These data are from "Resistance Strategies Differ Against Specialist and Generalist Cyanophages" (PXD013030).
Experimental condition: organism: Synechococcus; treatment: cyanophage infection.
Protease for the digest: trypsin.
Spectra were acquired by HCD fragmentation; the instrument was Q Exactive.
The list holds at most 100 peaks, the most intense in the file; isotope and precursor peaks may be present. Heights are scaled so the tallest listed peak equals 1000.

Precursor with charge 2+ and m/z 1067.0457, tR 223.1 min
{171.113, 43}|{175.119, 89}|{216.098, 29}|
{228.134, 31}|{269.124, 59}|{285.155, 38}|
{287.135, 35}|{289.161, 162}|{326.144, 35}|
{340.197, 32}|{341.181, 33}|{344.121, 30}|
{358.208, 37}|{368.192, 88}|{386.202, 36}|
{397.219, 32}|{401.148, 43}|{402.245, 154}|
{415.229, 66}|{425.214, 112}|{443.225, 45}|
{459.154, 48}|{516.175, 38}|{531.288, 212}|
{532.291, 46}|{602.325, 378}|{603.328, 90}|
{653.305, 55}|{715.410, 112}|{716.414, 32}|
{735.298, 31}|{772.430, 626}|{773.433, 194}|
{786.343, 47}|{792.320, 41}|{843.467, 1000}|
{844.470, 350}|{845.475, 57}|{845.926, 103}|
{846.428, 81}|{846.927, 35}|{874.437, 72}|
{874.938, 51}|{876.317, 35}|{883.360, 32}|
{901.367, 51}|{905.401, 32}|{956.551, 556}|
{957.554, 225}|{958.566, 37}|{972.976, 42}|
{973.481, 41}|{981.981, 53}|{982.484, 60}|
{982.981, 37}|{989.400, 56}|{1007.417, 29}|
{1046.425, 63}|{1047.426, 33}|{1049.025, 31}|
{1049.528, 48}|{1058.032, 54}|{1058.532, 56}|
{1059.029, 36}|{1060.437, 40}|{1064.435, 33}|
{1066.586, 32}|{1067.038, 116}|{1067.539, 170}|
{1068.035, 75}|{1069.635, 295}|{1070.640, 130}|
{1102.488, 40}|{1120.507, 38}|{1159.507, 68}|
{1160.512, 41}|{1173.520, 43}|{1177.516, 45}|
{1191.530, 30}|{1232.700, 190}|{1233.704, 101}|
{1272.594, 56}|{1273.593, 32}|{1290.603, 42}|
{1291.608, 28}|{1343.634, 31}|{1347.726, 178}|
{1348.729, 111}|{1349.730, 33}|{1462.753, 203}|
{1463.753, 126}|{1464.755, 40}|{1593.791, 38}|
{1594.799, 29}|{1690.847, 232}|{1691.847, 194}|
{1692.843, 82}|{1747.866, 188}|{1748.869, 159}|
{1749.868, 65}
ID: VAGGTGPMDDYLIAGLAEINR (highly likely, 90%)
Precursor mass error: +9.2 ppm; Bonds covered: 19 of 20; Observed mass: 2132.077 Da; Specificity: one end was not made by the enzyme; Order not fixed by the main ion series: V1-A2
Annotation: {"171.11": "b2", "175.12": "y1", "216.10": "internal-GGT", "228.13": "b3", "285.16": "b4", "287.14": "internal-AGGT", "289.16": "y2", "358.21": "a5", "368.19": "b5-H2O", "386.20": "b5", "401.15": "internal-GPMD", "402.25": "y3", "415.23": "a6", "425.21": "b6-H2O", "443.23": "b6", "459.15": "internal-PMDD", "531.29": "y4", "532.29": "y4+i", "602.33": "y5", "603.33": "y5+i", "653.31": "b8-H2O", "715.41": "y6", "716.41": "y6+i", "735.30": "internal-PMDDYL", "772.43": "y7", "773.43": "y7+i", "786.34": "b9", "843.47": "y8", "844.47": "y8+i", "845.48": "y8+2i", "845.93": "y15^2", "846.43": "y15^2+i", "846.93": "y15^2+2i", "874.44": "y16^2", "874.94": "y16^2+i", "883.36": "b10-H2O", "901.37": "b10", "956.55": "y9", "957.55": "y9+i", "972.98": "y19-H2O^2", "973.48": "y19-H2O^2+i", "981.98": "y19^2", "982.48": "y19^2+i", "982.98": "y19^2+2i", "1046.43": "b11-H2O", "1047.43": "b11-H2O+i", "1058.03": "precursor-H2O^2", "1058.53": "precursor-H2O^2+i", "1059.03": "precursor-H2O^2+2i", "1064.44": "b11", "1067.04": "precursor^2", "1067.54": "precursor^2+i", "1068.04": "precursor^2+2i", "1069.64": "y10", "1070.64": "y10+i", "1159.51": "b12-H2O", "1160.51": "b12-H2O+i", "1177.52": "b12", "1232.70": "y11", "1233.70": "y11+i", "1272.59": "b13-H2O", "1273.59": "b13-H2O+i", "1290.60": "b13", "1291.61": "b13+i", "1343.63": "b14-H2O", "1347.73": "y12", "1348.73": "y12+i", "1349.73": "y12+2i", "1462.75": "y13", "1463.75": "y13+i", "1464.76": "y13+2i", "1593.79": "y14", "1594.80": "y14+i", "1690.85": "y15", "1691.85": "y15+i", "1692.84": "y15+2i", "1747.87": "y16", "1748.87": "y16+i", "1749.87": "y16+2i"}